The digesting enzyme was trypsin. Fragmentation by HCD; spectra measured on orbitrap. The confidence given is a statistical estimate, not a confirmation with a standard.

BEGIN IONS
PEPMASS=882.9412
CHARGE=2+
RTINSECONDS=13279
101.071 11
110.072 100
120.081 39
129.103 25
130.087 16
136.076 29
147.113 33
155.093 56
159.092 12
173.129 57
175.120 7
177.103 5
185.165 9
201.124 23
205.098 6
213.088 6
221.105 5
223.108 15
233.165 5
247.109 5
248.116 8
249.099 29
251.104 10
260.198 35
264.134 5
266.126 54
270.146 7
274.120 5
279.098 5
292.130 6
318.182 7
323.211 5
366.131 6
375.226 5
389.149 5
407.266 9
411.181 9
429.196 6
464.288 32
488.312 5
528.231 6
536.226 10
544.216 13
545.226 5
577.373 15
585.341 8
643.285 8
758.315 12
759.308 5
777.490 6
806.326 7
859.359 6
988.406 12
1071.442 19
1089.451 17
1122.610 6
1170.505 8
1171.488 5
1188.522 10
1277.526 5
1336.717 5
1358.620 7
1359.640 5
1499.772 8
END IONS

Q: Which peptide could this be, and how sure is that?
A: HQYDVDTETVIGFLK, probability 99%

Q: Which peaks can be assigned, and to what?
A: 110.072 immonium H; 173.129 int TV-CO; 266.126 b2; 120.081 immonium F; 260.198 y2; 147.113 y1; 464.288 y4; 249.099 b2-NH3; 136.076 immonium Y; 129.103 y1-H2O; 201.124 int TV; 1071.442 b9-H2O; 1089.451 b9; 130.087 y1-NH3; 577.373 y5; 544.216 b4; 758.315 b6; 988.406 b8; 101.071 immonium Q; 536.226 b9-H2O++; 1188.522 b10; 251.104 int YD-CO; 411.181 b3-H2O; 407.266 y3; 1499.772 y13; 1170.505 b10-H2O; 643.285 b5; 248.116 b2-H2O; 318.182 int IGF; 1358.620 b12; 1122.610 y10; 859.359 b7; 292.130 int QY; 205.098 int GF; 777.490 y7; 279.098 int YD; 1336.717 y12; 177.103 int GF-CO; 1171.488 b10-NH3; 264.134 int QY-CO; 545.226 b9++

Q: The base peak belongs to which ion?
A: m/z 110.072 corresponds to immonium H, i.e. the immonium ion of histidine.

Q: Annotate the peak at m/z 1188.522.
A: m/z 1188.522 is due to b10, that is, the first 10 residues (HQYDVDTETV), charge 1+.